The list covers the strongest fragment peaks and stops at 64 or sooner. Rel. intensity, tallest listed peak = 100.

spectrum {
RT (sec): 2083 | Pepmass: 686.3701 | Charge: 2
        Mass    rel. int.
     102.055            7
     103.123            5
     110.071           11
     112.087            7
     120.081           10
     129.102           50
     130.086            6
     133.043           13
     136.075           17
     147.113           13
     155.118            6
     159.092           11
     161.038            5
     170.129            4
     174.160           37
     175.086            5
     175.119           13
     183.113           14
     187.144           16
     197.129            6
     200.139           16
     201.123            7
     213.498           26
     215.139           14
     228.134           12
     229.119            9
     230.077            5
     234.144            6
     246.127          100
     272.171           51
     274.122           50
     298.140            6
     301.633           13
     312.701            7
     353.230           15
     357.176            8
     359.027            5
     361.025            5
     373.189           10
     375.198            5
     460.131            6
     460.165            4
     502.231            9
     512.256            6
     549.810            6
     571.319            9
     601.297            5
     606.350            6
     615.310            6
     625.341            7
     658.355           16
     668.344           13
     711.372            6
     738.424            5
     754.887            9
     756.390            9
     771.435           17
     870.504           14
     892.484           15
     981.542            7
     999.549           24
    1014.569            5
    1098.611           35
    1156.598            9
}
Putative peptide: C[Carbamidomethyl]IVEVISHSLSK
Estimated confidence: confident
Chemical formula: C59H102N16O19S
Theoretical neutral mass: 1370.7228 Da
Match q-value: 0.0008
Observed mass: 1370.726 Da
Peak identities: y1 = 147.11; y2 = 234.14; y5 = 571.32; y6 = 658.36; y7 = 771.44; y8 = 870.50; y9 = 999.55; y10 = 1098.61; y10++ = 549.81; y11++ = 606.35; b2 = 274.12; b3 = 373.19; b4 = 502.23; b5 = 601.30; y1-H2O = 129.10; y1-NH3 = 130.09; y9-H2O = 981.54; a1 = 133.04; a2 = 246.13; internal IS-H2O = 183.11; internal IS = 201.12; internal VE = 229.12; imm E = 102.06; imm H = 110.07

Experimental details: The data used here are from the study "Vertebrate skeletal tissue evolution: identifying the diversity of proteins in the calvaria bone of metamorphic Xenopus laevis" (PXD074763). The sample was taken from Xenopus laevis. Protease: trypsin. The measurements used Q Exactive HF-X as the mass spectrometer and HCD for fragmentation.